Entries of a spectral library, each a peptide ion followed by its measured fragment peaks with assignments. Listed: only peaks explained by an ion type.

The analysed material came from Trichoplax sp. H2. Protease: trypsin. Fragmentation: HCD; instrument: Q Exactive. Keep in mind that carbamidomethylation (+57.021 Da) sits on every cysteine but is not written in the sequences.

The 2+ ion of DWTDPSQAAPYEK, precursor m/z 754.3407
274.118 100% a2 | 536.271 93% y4
302.113 85% b2 | 990.484 68% y9
284.101 42% b2-H2O | 129.102 29% y1-H2O
607.306 24% y5 | 136.076 24% imm Y
147.113 23% y1 | 495.748 18% y9(2+)
678.344 18% y6 | 258.144 17% y2-H2O
1105.503 17% y10 | 185.092 16% int PS
130.086 16% y1-NH3 | 276.155 16% y2
1206.546 15% y11 | 313.151 13% int PSQ
159.092 10% imm W | 157.097 8% int PS-CO
455.225 8% int PSQAA | 216.097 7% int SQ
385.151 7% b3-H2O | 390.165 7% int PYE
Probability: 0.99